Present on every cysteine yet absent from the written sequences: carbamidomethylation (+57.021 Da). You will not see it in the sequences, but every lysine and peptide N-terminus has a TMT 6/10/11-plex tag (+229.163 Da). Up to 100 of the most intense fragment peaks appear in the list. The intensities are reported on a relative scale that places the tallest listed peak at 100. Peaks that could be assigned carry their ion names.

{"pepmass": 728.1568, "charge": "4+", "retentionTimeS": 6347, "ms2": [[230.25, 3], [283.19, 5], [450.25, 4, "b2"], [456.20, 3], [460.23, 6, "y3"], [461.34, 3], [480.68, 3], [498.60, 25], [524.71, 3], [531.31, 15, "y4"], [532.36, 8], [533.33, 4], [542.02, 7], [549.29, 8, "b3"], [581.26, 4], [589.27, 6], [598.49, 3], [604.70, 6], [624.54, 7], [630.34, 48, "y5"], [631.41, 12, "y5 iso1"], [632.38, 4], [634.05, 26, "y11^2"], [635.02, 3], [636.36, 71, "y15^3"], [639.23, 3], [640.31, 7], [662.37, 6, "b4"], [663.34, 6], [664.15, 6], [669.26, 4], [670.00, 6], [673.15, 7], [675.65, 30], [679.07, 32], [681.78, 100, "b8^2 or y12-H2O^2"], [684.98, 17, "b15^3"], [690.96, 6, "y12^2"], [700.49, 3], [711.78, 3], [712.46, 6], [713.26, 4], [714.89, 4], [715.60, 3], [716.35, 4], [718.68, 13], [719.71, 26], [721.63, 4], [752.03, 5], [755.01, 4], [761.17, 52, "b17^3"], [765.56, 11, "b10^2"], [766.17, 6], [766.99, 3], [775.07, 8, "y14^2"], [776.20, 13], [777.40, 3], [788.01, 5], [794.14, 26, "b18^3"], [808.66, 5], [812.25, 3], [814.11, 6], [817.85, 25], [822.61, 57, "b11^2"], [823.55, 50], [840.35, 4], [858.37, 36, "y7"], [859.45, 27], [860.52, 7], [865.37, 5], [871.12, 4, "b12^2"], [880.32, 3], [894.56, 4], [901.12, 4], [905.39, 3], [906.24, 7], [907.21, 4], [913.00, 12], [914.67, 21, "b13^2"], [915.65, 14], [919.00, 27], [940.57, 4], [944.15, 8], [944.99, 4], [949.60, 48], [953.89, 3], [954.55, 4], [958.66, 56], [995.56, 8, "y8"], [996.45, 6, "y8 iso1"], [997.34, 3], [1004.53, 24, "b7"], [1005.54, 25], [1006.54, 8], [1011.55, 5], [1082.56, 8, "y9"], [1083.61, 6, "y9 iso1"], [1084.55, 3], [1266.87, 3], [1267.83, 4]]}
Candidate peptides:
1. YGVINLDKPANPSSHEVVAWVR: 99%
Calculated mass: 2908.5965 Da | Bonds covered: 14 of 21 | Protein's organism: Paratrimastix pyriformis | Measured neutral mass: 2908.598 Da | Order taken from the database: Y1-G2, N5-D7, P9-A10, E16-V17, W20-R22

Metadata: The analysed material came from Paratrimastix pyriformis. Recorded for this sample: material: cells; tmt channels: differential centrifugation subcellular fractions (LOPIT). Protease for the digest: trypsin. Measured on Orbitrap Fusion (CID). Expect fragment mass errors of up to 0.5 m/z.